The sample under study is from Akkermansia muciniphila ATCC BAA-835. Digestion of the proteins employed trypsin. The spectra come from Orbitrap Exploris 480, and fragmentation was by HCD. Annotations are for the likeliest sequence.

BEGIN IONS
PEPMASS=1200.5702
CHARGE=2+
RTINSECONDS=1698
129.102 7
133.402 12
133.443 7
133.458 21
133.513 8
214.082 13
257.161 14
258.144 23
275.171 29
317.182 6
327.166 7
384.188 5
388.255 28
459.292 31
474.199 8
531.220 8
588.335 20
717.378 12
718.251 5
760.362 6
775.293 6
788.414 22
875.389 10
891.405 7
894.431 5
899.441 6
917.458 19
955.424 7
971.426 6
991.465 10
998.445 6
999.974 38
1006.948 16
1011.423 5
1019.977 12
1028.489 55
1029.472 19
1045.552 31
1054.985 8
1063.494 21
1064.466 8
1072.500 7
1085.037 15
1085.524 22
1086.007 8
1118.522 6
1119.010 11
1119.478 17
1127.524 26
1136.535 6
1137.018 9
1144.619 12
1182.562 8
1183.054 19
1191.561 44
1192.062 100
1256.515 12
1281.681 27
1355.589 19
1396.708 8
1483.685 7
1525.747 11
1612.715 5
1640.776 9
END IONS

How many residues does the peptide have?
22 residues.

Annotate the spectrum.
1192.062 (prec-NH3^2), 1028.489 (y18^2), 1191.561 (prec-H2O^2), 999.974 (y17^2), 1045.552 (y9), 459.292 (y4), 275.171 (y2), 388.255 (y3), 1281.681 (y11), 1127.524 (b21^2), 258.144 (y2-NH3), 788.414 (y7), 1063.494 (b20^2), 588.335 (y5), 917.458 (y8), 1355.589 (b13), 1006.948 (b19^2), 1085.037 (y19^2), 257.161 (y2-H2O), 214.082 (b3-H2O), 717.378 (y6), 1144.619 (y10), 1019.977 (y18-NH3^2), 1256.515 (b12), 1119.010 (b21-NH3^2), 1525.747 (y13), 991.465 (y17-NH3^2), 875.389 (b9), 1640.776 (y14), 1396.708 (y12), 474.199 (int. PNFD), 1483.685 (b14), 327.166 (b4-H2O), 129.102 (y1-H2O), 899.441 (y8-H2O), 1118.522 (b21-H2O^2), 760.362 (b8), 971.426 (b18^2), 384.188 (b5-H2O), 894.431 (y15^2), 1612.715 (b15)

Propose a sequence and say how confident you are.
1. GSSLGPNFDEDHVKEAEEALQK [0.99]

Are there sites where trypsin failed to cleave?
Missed cleavages: 1; C-terminal to K14.

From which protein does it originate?
Phospho-2-dehydro-3-deoxyheptonate aldolase (Amuc_0744, B2UQ45), residues 236 to 257.

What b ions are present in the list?
b8, b9, b12, b13, b14, b15, b18, b19, b20 and b21.

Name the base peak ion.
m/z 1192.062, ion prec-NH3^2, the whole peptide after loss of ammonia.